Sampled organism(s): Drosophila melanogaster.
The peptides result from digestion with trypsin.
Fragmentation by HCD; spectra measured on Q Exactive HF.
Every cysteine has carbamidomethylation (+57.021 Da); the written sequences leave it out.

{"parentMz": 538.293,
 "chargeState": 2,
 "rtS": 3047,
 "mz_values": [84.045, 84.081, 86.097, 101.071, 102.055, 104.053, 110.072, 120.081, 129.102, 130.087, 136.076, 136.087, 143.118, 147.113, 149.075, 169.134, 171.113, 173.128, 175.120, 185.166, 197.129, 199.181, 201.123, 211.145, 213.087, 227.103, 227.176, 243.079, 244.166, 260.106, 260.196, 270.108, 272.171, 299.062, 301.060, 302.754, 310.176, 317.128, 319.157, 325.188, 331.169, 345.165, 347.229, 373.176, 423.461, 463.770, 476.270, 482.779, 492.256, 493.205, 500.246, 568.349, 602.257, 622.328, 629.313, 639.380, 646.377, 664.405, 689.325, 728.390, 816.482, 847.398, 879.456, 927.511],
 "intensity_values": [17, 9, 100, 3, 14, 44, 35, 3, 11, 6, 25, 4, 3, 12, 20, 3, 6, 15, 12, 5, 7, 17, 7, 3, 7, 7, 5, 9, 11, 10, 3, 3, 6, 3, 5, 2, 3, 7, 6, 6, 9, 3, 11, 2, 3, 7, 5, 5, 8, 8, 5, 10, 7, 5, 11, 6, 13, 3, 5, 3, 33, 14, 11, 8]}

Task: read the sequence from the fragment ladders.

The precursor is at m/z 538.293, its charge is 2+, and its neutral mass is 1074.571 Da.

For the y series, read from the C-terminus and start from water plus a proton (19.018):
y1 147.113: +128.095 = K
y2 260.196: +113.083 = L/I
y3 347.229: +87.033 = S
y4 476.270: +129.041 = a mass that would fit E
y6 646.377: +170.107 = a gap (could be A + V, or G + L/I, in either order)
y8 816.482: +170.105 = a gap (could be A + V, or G + L/I, in either order)
Delta (MH+ - last y): 259.10 = a gap (could be C(+57.02) + V, or M + Q, in either order)

b-ion ladder, read starting at the N-terminus, from a single proton (1.007):
b2 260.106: +259.099 = a gap (could be C(+57.02) + V, or M + Q, in either order)
b3 317.128: +57.022 = G

Given the precursor mass, the b ion at 317.128 and the y ion at 646.377 break bonds that are 113.08 apart: L/I

Combined: (259.099 Da)GL(170.107 Da)(129.041 Da)SLK. These steps give only the mass of each gap. L = Leu or Ile.

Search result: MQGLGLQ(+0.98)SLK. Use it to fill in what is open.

MQ accounts for the 259.099 gap (calc. 259.099).
GL accounts for the 170.107 gap (calc. 170.106).
Q(+0.98) accounts for the 129.041 gap (calc. 129.043).
Its calculated mass is 1074.574 Da, and the precursor gives 1074.571.

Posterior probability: 99%
Matched peaks: y1 (147.113); y2 (260.196); y3 (347.229); y4 (476.270); y6 (646.377); y8 (816.482); b2 (260.106); b3 (317.128); y1-H2O (129.102); y1-NH3 (130.087); y9-NH3 (927.511); y9-H2O++ (463.770); b2-NH3 (243.079); GL-CO internal (143.118); GL internal (171.113); SL-CO internal (173.128); SL internal (201.123); imm Q-NH3 (84.045); imm K-NH3 (84.081); imm L/I (86.097); imm Q (101.071); imm M (104.053)